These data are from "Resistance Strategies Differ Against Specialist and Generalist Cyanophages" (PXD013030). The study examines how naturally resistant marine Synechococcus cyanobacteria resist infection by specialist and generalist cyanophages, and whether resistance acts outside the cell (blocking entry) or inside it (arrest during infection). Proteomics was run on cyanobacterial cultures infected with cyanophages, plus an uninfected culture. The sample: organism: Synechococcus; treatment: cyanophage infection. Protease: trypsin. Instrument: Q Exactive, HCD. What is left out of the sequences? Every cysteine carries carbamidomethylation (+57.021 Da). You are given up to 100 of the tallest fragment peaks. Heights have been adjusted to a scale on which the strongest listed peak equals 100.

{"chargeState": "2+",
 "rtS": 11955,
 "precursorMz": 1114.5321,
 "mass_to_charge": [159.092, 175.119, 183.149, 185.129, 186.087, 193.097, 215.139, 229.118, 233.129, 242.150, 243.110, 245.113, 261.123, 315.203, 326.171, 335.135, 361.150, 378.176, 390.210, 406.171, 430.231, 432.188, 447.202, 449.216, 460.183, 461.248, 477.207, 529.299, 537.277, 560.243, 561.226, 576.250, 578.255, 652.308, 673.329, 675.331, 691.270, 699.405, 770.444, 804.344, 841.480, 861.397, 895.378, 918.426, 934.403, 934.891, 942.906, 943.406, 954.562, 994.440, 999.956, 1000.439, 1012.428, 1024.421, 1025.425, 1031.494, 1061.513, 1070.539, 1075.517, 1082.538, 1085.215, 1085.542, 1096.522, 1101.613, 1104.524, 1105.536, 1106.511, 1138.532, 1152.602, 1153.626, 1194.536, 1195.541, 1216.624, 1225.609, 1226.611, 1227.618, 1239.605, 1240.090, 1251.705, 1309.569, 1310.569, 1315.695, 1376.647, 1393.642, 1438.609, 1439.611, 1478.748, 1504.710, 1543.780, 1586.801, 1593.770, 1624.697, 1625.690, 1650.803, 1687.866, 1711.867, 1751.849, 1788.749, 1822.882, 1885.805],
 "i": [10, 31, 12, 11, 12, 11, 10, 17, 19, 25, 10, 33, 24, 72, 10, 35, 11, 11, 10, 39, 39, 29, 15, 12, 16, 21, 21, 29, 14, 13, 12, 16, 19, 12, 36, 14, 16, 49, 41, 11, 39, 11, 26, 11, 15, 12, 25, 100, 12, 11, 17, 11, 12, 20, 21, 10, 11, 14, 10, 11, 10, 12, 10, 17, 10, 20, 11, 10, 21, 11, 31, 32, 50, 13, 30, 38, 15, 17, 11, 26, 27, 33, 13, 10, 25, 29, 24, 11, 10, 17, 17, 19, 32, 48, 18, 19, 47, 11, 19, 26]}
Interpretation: GYNAATGDYVDM[+15.9949]LAAGIVDPAK
ID confidence: 0.99
PTMs: oxidation on M12
Intensity explained: 39%
Backbone bonds with an ion: 16 of 21
Neutral mass: 2227.050 Da
Peptide ends: one end was not made by the enzyme
Peaks accounted for: 315.203: y3, 1216.624: y12, 699.405: y7, 1650.803: y16, 1751.849: y17, 770.444: y8, 841.480: y9, 430.231: y4, 406.171: b4, 335.135: b3, 1315.695: y13, 529.299: y5, 242.150: int. AGI, 1478.748: y14, 477.207: b5, 1105.536: parent-H2O^2, 578.255: b6, 1822.882: y18, 1586.801: y16-CH4SO, 1101.613: y11, 1593.770: y15, 460.183: b5-NH3, 560.243: b6-H2O, 449.216: a5, 1012.428: b10, 954.562: y10, 561.226: b6-NH3, 378.176: a4, 994.440: b10-H2O, 1082.538: parent-CH4SO^2, 193.097: a2